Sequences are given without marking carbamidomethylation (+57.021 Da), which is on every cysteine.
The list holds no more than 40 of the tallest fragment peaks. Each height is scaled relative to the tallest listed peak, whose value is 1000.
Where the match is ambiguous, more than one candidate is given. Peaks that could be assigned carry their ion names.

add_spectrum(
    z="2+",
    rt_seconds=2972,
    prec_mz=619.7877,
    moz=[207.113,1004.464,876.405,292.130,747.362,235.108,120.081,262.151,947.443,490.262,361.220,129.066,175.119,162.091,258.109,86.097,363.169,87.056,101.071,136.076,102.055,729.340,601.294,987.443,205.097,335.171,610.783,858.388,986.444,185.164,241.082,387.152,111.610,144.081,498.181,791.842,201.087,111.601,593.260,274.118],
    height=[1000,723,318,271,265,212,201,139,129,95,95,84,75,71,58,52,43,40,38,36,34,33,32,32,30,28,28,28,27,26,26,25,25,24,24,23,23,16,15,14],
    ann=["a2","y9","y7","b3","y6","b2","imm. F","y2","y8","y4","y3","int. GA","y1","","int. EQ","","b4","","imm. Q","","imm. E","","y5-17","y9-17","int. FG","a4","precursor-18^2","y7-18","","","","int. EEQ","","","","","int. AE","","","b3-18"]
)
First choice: SFGAEEQEVSR (99%)
Modifications: none
Formula: C51H79N15O21
Calculated mass: 1237.5575 Da
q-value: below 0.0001
Observed mass: 1237.561 Da

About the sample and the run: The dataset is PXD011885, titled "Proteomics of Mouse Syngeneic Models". The biological source of the sample is Mus musculus. The sample: strain: EMT6; tumor type: breast cancer; extract: membrane-enriched fraction. Digest: trypsin. The measurements used Q Exactive as the mass spectrometer and HCD for fragmentation.